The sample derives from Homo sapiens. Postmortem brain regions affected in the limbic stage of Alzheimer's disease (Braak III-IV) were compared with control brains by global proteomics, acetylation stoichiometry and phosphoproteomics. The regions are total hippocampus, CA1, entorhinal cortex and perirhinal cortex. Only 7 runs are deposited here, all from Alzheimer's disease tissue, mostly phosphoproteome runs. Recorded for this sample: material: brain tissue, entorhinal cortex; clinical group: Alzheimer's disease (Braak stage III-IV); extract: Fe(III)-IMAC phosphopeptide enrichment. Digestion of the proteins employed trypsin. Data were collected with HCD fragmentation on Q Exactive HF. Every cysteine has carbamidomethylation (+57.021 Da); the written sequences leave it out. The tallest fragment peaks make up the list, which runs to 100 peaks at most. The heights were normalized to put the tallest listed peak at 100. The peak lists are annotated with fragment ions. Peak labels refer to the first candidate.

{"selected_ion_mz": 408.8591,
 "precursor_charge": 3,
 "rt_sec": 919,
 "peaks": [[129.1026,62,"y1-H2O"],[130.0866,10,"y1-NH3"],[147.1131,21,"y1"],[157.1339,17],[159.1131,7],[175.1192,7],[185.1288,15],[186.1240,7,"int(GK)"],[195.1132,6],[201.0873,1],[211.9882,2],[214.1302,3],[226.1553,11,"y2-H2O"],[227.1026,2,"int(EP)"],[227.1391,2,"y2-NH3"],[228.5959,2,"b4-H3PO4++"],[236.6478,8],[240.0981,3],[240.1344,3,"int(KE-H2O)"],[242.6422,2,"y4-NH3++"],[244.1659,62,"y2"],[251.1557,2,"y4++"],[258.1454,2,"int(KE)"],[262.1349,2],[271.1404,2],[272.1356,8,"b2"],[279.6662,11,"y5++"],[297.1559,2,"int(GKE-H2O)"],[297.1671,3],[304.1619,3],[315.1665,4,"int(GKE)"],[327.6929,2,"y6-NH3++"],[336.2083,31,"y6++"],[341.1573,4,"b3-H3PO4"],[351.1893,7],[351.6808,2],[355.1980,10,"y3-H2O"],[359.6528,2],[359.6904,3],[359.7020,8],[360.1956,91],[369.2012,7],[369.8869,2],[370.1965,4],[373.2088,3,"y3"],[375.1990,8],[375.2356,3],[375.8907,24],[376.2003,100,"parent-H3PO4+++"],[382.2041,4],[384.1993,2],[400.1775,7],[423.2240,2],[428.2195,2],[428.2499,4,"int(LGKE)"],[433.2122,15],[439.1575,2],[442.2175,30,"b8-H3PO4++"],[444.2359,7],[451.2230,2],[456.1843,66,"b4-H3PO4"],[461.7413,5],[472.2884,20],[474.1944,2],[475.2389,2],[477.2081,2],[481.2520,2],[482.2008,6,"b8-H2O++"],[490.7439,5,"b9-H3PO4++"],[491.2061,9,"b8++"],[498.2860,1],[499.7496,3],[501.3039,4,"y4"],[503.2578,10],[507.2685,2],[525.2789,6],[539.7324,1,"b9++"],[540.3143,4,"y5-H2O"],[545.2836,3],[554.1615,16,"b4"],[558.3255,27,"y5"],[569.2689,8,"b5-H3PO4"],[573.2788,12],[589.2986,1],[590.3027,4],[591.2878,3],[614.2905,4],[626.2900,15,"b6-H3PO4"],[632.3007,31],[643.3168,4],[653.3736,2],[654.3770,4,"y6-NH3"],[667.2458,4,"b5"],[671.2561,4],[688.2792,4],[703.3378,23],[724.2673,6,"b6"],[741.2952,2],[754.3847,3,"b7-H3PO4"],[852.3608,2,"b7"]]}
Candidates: {"RDS(ph)DLGKEPK": 0.99}
Calculated monoisotopic mass: 1223.5547 Da; Precursor mass error: +0.6 ppm; Organism: Homo sapiens; Observed mass: 1223.555 Da; Residues the ladder does not order: R1-D2, S3-D4